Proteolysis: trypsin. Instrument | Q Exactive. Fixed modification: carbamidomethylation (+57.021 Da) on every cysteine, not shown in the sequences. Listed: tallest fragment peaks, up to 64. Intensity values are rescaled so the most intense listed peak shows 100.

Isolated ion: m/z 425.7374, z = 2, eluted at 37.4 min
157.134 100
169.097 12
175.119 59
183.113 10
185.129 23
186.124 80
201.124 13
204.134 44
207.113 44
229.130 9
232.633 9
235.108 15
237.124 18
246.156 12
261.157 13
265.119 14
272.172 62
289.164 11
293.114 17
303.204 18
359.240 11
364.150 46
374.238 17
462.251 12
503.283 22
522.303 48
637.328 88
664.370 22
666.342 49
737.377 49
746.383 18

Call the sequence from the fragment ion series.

Precursor (2+) at m/z 425.7374: neutral mass 849.460 Da.

Reading from the C-terminal end, the y series starts at water plus a proton (19.018):
y2 204.134: +185.116 = a gap that fits G + K (order open)
y3 303.204: +99.070 = V
y4 374.238: +71.034 = A
y5 503.283: +129.045 = E
y6 666.342: +163.059 = Y
y7 737.377: +71.035 = A
From the final y ion to the full peptide (MH+): 113.09 = L/I

So far the sequence reads LAYEAV[185.116 Da], with masses in place of the unread parts. Leu and Ile weigh the same, so both are written L.

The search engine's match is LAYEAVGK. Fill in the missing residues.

GK weighs 185.116, for the gap of 185.116.
The whole peptide comes to 849.460 Da, against 849.460 measured.

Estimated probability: 99%
Annotated peaks:
157.134: a2
185.129: b2
186.124: y2-H2O
204.134: y2
303.204: y3
364.150: int(AYE)
374.238: y4
503.283: y5
666.342: y6
737.377: y7